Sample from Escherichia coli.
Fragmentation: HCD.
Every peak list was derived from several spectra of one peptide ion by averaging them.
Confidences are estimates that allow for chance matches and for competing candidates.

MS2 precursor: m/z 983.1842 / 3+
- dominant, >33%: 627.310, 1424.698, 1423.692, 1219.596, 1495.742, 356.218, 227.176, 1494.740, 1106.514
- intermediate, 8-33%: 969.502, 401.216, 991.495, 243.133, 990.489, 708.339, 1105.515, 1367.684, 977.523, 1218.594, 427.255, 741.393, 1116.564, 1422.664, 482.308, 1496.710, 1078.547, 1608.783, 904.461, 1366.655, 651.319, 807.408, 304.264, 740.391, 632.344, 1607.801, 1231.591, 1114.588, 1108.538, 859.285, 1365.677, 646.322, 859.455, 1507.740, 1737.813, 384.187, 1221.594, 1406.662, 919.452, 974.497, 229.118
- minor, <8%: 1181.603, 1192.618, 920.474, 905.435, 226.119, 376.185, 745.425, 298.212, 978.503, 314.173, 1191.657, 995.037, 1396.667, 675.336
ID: AM[Oxidation]VTINPEINM[Oxidation]GVLAGIITGLVGGAAYNR
Confidence: fairly high, 90%
Lower-ranked matches: none in contention
Modifications: oxidation on M2 and oxidation on M11; Elemental formula: C128H215N35O40S2; Matched intensity: 9%; Cleavages seen: 8 of 28; Protein match: PTS system N-acetylglucosamine-specific EIICBA component (nagE, P09323); Position in protein: 86-114; Organism: Escherichia coli; Residues whose order the peaks leave open: A1-N6, P7-I17, G24-R29
Annotated peaks: [(646.322, "b6"), (651.319, "y6"), (708.339, "y7"), (807.408, "y8"), (920.474, "y9"), (977.523, "y10"), (1078.547, "y11"), (1191.657, "y12")]